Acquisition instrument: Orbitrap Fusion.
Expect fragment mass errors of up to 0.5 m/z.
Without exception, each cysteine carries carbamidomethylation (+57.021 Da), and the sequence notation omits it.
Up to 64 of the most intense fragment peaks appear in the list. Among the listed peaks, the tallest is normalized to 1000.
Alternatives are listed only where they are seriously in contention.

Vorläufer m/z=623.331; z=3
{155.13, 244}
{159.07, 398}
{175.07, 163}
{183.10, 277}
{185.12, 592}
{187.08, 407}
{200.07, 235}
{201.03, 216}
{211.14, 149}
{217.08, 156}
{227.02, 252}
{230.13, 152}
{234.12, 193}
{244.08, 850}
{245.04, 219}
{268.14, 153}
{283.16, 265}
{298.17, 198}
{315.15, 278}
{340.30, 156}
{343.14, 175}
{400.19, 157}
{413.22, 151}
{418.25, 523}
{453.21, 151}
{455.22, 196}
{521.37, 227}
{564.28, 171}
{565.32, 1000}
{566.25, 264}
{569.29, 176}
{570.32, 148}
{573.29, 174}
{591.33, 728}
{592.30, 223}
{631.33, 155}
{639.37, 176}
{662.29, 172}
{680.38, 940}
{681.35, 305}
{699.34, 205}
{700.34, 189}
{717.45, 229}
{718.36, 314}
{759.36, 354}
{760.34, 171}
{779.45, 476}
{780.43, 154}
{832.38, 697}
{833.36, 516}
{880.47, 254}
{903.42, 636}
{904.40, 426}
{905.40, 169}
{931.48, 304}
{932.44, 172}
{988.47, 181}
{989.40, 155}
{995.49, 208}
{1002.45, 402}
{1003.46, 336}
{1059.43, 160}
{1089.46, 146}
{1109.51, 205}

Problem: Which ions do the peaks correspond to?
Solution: 185.12 y1 | 418.25 y3 | 565.32 y4 | 283.16 y4^2+ | 680.38 y5 | 779.45 y6 | 880.47 y7 | 995.49 y8 | 1109.51 y9 | 639.37 y11^2+ | 234.12 b2 | 591.33 b5 | 759.36 b7 | 988.47 b9 | 1089.46 b10 | 217.08 b2-NH3 | 573.29 b5-H2O | 566.25 y4 isotope | 592.30 b5 isotope | 681.35 y5 isotope | 760.34 b7 isotope | 780.43 y6 isotope

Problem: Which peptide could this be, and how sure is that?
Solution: K[+8.0142]PIEDPANDTVDFPK[+8.0142]R[+10.0083]
Assignment confidence: very high, 99%